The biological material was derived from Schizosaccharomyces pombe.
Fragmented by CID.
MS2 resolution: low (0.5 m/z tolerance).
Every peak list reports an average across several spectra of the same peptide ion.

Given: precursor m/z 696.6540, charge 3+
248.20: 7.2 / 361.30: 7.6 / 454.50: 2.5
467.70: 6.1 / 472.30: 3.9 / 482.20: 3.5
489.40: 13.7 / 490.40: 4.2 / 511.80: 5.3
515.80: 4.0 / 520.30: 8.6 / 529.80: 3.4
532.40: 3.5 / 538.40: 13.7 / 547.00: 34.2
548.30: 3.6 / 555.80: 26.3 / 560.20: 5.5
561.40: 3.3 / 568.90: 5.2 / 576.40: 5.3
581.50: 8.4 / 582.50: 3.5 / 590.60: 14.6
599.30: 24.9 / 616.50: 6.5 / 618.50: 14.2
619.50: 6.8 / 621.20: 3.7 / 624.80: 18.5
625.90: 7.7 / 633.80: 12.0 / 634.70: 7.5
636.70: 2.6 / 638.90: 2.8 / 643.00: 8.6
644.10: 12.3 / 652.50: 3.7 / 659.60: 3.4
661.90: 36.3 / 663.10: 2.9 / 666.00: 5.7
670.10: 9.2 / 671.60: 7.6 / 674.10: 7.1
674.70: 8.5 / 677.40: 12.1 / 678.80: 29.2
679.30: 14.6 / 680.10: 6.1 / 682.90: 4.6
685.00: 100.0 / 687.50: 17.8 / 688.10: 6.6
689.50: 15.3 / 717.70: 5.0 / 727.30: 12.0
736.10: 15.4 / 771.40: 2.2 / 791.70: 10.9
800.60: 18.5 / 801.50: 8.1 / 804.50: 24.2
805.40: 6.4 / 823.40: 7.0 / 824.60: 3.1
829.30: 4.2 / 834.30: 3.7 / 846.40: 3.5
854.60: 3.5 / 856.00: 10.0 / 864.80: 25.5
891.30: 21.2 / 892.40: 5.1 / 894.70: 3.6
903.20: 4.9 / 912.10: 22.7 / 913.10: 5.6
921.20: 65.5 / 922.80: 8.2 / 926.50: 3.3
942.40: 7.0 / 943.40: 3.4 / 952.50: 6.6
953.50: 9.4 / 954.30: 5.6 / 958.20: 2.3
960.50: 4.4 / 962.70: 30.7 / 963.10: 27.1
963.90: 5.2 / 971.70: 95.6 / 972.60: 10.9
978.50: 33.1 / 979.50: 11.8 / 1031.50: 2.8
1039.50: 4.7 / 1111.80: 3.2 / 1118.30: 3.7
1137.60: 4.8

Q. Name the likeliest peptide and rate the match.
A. DSNHQLQESASSDAEQITK - 0.99

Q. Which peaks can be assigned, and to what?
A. 971.70 (b18^2), 921.20 (b17^2), 547.00 (b10-H2O^2), 978.50 (y9), 962.70 (b18-H2O^2), 555.80 (b10^2), 864.80 (b16^2), 599.30 (b11^2), 804.50 (y7), 912.10 (b17-H2O^2), 800.60 (b15^2), 736.10 (b14^2), 689.50 (y6), 618.50 (y5), 489.40 (y4), 677.40 (b6-H2O), 979.50 (y9+i), 643.00 (b12^2), 520.30 (b9^2), 361.30 (y3), 248.20 (y2), 823.40 (b7), 619.50 (y5+i), 952.50 (b8), 568.90 (y11^2), 1039.50 (b9), 490.40 (y4+i), 824.60 (b7+i)

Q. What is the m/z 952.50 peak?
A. At m/z 952.50 the ion is b8, which denotes the first 8 residues (DSNHQLQE), charge 1+.

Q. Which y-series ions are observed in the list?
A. y2, y3, y4, y5, y6, y7, y9 and y11.

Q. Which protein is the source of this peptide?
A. Nucleoporin nup211 (nup211, O74424), residues 1465 to 1483.